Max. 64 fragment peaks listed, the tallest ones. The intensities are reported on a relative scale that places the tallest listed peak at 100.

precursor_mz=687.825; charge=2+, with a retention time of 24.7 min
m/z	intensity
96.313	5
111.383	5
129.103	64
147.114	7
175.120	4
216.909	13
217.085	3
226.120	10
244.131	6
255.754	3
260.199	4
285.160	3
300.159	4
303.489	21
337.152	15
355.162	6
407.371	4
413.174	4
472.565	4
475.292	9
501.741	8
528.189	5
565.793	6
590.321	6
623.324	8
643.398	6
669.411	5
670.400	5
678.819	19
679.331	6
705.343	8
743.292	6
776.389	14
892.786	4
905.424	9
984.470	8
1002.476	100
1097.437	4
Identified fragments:
  129.103 y1-H2O
  147.114 y1
  217.085 a2
  244.131 internal DK
  260.199 y2
  355.162 b3-H2O
  475.292 y4
  501.741 y9²⁺
  565.793 y10²⁺
  590.321 y5
  678.819 precursor-H2O²⁺
  705.343 y6
  776.389 y7
  905.424 y8
  984.470 y9-H2O
  1002.476 y9
  1097.437 b10-H2O
Candidates, best first: {"EDKPEADDSQLK": "99%"}
Modifications: none
Monoisotopic mass: 1373.6311 Da
Bonds covered: 9 of 11
Protein match: LD24839p (Dmel\CG15141, Q9VJE3)
Residues: 223-234
Observed mass: 1373.635 Da
Residues the ladder does not order: E1-D2, S9-Q10

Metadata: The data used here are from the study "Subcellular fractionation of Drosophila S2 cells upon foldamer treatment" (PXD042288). The sample was prepared from Drosophila melanogaster. Cells were separated with a subcellular protein fractionation kit with an adapted MNase step, then digested by iST with SP3. Peptides were run on nanoLC C18 with a 50-min gradient and DDA on a Q Exactive HF or Orbitrap Exploris 480. Recorded for this sample: material: cultured cells; medium: Schneider's Drosophila medium; time: 48 h. Digestion of the proteins employed trypsin. Instrument: Q Exactive HF, HCD.